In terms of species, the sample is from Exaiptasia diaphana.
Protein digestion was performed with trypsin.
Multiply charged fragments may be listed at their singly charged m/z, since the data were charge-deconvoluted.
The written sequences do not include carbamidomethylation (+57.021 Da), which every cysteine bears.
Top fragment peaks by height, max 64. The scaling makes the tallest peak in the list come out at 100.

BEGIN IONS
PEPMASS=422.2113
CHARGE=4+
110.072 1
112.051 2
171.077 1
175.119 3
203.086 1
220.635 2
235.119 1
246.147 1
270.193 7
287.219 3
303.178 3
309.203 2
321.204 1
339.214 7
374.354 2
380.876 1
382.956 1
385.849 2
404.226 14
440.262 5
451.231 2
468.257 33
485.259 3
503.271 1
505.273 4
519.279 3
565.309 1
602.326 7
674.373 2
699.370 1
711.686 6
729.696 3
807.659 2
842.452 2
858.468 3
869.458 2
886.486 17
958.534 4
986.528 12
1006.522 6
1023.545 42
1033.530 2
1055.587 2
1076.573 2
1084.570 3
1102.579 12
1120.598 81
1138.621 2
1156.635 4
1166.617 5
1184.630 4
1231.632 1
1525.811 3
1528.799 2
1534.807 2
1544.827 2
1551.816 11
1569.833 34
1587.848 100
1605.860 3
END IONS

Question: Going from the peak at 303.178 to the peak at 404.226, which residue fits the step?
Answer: gap=101.048; residue=threonine (T); residue mass=101.048

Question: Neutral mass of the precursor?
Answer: M = (m/z − 1.00728) × 4 = 1684.816 Da.

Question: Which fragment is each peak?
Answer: y(1) at 175.119, y(2) at 303.178, y(3) at 404.226, y(4) at 505.273, y(5) at 602.326, y(7) at 886.486, y(8) at 1023.545, y(9) at 1120.598, b(2) at 270.193, y(7)-NH3 at 869.458, y(8)-NH3 at 1006.522, y(8)-H2O++ at 503.271, y(9)-H2O at 1102.579, y(10)-H2O at 1231.632, b(3)-H3PO4 at 339.214, b(4)-H3PO4 at 468.257, b(5)-H3PO4 at 565.309, b(7)-H3PO4 at 858.468, b(8)-H3PO4 at 986.528, b(10)-H3PO4 at 1184.630, internal-PH at 235.119, internal-PHRQ at 519.279, immonium H at 110.072

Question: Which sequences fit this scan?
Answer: RLS[Phospho]EPHRQPTTQR
Match confidence: near certain

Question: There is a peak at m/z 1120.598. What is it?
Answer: For m/z 1120.598, the assignment is y(9): the last 9 residues (PHRQPTTQR), charge 1+.